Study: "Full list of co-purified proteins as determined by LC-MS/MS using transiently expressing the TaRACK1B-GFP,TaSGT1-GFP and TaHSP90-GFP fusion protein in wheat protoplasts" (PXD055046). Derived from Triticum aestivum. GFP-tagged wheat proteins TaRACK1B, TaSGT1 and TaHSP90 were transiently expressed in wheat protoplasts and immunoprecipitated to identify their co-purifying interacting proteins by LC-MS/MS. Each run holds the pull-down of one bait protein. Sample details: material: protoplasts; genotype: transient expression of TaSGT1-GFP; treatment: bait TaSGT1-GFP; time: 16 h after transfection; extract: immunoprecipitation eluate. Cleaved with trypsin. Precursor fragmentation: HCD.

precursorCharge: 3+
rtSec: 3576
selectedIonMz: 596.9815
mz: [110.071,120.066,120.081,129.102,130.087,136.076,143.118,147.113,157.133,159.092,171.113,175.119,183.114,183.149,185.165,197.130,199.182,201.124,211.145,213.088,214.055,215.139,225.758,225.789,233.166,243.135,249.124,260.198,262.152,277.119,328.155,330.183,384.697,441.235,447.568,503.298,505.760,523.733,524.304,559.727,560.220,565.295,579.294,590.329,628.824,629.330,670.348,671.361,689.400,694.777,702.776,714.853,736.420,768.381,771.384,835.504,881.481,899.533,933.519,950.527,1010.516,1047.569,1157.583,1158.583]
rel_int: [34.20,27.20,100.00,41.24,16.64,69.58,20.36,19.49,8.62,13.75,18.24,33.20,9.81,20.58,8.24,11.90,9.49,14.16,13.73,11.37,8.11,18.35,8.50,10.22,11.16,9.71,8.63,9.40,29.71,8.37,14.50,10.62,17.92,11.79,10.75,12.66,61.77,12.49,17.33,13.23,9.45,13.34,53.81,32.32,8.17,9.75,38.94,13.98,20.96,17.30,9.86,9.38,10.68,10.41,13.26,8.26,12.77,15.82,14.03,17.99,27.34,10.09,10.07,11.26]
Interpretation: RDHM[+15.9949]VLLEFVTAAGIT (confidence 80%); else none of these (confidence 20%)
Peak annotations: 120.07 [y1], 328.16 [b5^2], 768.38 [b6], 384.70 [b6^2], 881.48 [b7], 441.24 [b7^2], 1010.52 [b8], 505.76 [b8^2], 1157.58 [b9], 579.29 [b9^2], 628.82 [b10^2], 215.14 [y2-H2O], 670.35 [b11-H2O^2], 110.07 [immonium H], 120.08 [immonium F], 629.33 [b10^2 M+1], 1158.58 [b9 M+1]